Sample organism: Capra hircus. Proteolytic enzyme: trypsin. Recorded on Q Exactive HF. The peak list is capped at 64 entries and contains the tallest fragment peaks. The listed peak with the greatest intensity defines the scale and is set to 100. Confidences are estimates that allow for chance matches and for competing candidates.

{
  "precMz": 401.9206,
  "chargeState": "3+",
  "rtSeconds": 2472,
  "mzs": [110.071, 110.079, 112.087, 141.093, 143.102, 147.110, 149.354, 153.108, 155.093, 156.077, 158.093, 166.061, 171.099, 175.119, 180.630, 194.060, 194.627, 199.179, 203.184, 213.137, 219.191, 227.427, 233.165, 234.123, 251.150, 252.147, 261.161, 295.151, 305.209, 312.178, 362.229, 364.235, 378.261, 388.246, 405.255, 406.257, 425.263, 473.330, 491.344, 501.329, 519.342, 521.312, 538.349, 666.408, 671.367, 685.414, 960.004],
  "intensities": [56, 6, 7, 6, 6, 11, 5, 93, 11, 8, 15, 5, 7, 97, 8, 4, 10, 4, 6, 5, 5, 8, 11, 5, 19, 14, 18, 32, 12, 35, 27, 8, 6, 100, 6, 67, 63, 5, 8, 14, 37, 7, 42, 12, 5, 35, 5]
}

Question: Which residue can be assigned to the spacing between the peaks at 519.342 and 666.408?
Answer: Delta = 147.066; match: phenylalanine (F) (residue mass 147.068).

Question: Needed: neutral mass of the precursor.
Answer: It comes to 1202.740 Da, via (m/z − 1.00728) × 3.

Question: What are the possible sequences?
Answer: (itraq8)-TIFLLHR [0.99]

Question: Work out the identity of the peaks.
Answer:
110.071  imm(H)
112.087  imm(R-NH3)
158.093  y1-NH3
175.119  y1
213.137  y3++
251.150  internal LH
261.161  y4-NH3++
295.151  y2-NH3
312.178  y2
364.235  internal LLH
378.261  a1
406.257  b1
425.263  y3
491.344  a2
501.329  b2-H2O
519.342  b2
521.312  y4-NH3
538.349  y4
666.408  b3
685.414  y5

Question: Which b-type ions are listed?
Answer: b1, b2 and b3.

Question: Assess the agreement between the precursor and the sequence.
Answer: Theory gives m/z 401.9220; the error is then -3.5 ppm.